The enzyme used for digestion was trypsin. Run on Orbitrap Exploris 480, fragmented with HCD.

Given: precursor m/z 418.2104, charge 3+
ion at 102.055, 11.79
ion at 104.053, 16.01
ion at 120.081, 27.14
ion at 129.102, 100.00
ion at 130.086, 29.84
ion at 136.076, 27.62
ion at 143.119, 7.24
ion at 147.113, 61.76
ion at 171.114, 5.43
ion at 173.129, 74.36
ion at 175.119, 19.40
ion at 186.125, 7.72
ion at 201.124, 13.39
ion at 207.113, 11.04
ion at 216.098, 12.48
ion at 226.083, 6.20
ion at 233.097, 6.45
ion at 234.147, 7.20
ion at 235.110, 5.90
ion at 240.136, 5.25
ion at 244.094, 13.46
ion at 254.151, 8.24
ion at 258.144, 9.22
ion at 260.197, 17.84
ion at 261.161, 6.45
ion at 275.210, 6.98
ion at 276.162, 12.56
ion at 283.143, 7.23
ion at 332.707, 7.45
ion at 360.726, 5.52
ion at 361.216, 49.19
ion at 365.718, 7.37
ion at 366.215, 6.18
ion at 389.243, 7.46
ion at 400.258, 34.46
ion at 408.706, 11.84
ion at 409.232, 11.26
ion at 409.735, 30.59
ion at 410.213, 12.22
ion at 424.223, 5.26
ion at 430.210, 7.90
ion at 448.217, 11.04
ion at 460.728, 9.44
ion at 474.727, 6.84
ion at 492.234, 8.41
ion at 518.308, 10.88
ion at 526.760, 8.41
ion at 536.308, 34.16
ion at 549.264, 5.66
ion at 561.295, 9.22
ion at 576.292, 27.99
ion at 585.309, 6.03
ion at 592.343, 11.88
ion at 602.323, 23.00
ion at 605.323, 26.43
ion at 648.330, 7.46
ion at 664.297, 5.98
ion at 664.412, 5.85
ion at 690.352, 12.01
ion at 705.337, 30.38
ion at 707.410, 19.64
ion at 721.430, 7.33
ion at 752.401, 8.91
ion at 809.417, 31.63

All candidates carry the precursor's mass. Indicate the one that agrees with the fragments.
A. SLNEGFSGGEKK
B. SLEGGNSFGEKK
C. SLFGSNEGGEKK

A: SLNEGFSGGEKK. Counting the matched b and y ions gives 7 for A, 5 for B and 4 for C.

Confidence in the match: 99%
Ions assigned: imm. E = 102.055, imm. F = 120.081, y1-H2O = 129.102, y1-NH3 = 130.086, y1 = 147.113, a2 = 173.129, b2 = 201.124, int GGE-H2O = 226.083, int GGE = 244.094, y2 = 275.210, y9-H2O++ = 460.728, y10++ = 526.760, y6 = 605.323, y7 = 752.401, y8 = 809.417
Apparently also in the isolation window: DGKFLEK/2 at m/z 418.73, with y3 = 389.243, b4 = 448.217, y4 = 536.308, b6 = 690.352, y6 = 721.430